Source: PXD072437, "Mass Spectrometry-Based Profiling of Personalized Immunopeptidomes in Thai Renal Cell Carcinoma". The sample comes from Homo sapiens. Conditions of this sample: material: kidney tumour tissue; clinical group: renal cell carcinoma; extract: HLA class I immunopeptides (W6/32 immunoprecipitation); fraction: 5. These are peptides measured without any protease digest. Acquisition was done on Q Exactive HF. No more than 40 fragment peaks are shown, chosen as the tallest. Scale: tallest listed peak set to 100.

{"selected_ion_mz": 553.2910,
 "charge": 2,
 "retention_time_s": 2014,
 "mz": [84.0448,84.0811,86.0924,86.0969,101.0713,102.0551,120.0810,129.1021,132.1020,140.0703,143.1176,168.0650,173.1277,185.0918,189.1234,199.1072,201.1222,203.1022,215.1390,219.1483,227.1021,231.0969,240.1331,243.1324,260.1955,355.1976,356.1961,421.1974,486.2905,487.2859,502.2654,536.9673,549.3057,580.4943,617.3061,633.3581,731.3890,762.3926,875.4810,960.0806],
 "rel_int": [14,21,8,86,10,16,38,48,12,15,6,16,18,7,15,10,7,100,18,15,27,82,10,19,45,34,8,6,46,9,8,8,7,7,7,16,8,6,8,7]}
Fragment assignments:
84.0448 → immonium E-18
84.0811 → immonium K-17
86.0969 → immonium L/I
102.0551 → immonium E
120.0810 → immonium F
132.1020 → y1
199.1072 → int. PE-28
203.1022 → a2
215.1390 → int. EI-28
227.1021 → int. PE
231.0969 → b2
243.1324 → int. EI
260.1955 → y2
355.1976 → int. PEK
486.2905 → y4
502.2654 → int. FPEK
633.3581 → y5
762.3926 → y6
875.4810 → y7
Proposed peptide: TEIEFPEKL 99%
Elemental formula: C51H80N10O17 | Theoretical neutral mass: 1104.5703 Da | Precursor mass error: -2.6 ppm | Cleavages seen: 6 of 8 | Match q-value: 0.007 | Protein: Ventricular zone-expressed PH domain-containing protein homolog 1 (VEPH1, Q14D04) | Location: 381-389 | Neutral mass: 1104.567 Da | Residues the ladder does not order: T1-E2, P6-E7